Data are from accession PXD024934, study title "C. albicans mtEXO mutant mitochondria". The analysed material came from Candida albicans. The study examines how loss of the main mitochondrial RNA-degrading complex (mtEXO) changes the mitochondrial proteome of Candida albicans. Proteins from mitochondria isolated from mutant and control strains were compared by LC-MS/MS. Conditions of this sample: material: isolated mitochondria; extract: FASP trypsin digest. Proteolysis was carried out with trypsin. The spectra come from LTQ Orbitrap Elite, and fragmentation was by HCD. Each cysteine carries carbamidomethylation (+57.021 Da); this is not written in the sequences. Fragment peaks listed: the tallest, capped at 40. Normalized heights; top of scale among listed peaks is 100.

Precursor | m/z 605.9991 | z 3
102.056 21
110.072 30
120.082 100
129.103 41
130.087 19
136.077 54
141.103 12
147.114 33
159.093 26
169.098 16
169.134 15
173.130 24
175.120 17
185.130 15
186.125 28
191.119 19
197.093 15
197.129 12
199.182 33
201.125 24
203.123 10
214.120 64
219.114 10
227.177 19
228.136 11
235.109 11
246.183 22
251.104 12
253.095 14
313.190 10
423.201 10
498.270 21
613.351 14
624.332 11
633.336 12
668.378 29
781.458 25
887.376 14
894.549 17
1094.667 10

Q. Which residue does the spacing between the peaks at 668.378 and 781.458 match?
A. The distance between the peaks is 113.080, which fits the residue mass of leucine or isoleucine (L/I), 113.084.

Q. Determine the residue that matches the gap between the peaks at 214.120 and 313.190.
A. The spacing of 99.070 matches valine (V), whose residue mass is 99.068.

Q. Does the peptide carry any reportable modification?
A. No, none.

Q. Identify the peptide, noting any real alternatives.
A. VNVMDYSLLLGIHDVK (almost certain)

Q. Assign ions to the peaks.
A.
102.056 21 unassigned
110.072 30 immonium H
120.082 100 unassigned
129.103 41 y1-H2O
130.087 19 y1-NH3
136.077 54 immonium Y
141.103 12 unassigned
147.114 33 y1
159.093 26 unassigned
169.098 16 unassigned
169.134 15 unassigned
173.130 24 internal SL-CO
175.120 17 unassigned
185.130 15 unassigned
186.125 28 a2
191.119 19 unassigned
197.093 15 b2-NH3
197.129 12 unassigned
199.182 33 internal LL-CO
201.125 24 internal SL
203.123 10 unassigned
214.120 64 b2
219.114 10 unassigned
227.177 19 internal LL
228.136 11 unassigned
235.109 11 unassigned
246.183 22 y2
251.104 12 internal YS
253.095 14 internal HD
313.190 10 b3
423.201 10 internal GIHD
498.270 21 y4
613.351 14 unassigned
624.332 11 unassigned
633.336 12 unassigned
668.378 29 y6
781.458 25 y7
887.376 14 unassigned
894.549 17 y8
1094.667 10 y10

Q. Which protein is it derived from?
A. 1-phosphatidylinositol-4-phosphate 5-kinase (MSS4, A0A1D8PJ31), residues 572 to 587.

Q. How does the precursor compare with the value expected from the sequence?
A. Theory gives m/z 605.9940; the error is then +8.5 ppm.